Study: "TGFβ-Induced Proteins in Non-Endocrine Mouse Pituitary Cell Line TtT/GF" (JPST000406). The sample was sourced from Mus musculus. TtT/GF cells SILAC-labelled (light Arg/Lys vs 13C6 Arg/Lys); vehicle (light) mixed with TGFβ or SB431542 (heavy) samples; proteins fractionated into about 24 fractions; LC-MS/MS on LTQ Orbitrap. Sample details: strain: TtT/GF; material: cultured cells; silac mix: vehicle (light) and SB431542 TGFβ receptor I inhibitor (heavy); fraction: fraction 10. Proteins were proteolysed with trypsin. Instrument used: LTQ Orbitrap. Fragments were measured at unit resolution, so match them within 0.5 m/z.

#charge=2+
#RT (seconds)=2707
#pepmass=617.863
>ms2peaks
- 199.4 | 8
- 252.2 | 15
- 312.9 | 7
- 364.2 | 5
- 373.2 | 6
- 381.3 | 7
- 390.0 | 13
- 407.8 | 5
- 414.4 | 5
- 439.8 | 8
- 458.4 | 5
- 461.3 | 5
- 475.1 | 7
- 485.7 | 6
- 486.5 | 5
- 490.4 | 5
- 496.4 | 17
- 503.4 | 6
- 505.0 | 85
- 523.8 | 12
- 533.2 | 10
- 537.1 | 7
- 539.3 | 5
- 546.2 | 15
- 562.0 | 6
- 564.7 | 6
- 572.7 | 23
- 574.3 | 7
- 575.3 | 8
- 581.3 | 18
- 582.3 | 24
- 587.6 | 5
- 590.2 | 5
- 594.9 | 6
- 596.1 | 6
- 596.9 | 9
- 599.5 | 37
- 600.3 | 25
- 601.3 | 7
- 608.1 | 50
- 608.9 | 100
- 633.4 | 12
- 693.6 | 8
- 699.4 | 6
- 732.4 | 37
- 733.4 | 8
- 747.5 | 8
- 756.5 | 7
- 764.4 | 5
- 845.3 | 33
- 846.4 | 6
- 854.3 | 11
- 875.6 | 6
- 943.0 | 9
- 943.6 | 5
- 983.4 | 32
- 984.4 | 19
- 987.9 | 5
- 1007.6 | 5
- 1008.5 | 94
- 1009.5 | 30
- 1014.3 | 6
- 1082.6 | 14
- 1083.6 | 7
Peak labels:
  252.2 y2 +VK(+6)
  381.3 y3 +E
  496.4 y4 +D
  633.4 y5 +H
  732.4 y6 +V
  845.3 y7 +I
  1008.5 y8 +Y
  505.0 y8²⁺
  390.0 b3 +IIY
  503.4 b4 +I
  854.3 b7 +VHD
  983.4 b8 +E
  1082.6 b9 +V
  364.2 y3-NH3
  199.4 a2
  608.9 parent-H2O²⁺
  733.4 y6 iso1
  846.4 y7 iso1
  984.4 b8 iso1
  1009.5 y8 iso1
  1083.6 b9 iso1
ID: IIYIVHDEVK(+6) (confident)
Mods: a heavy SILAC label on K10
Theoretical neutral mass: 1233.7065 Da
Backbone bonds with an ion: 8 of 9
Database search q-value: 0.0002
Observed mass: 1233.711 Da
Residues the ladder does not order: none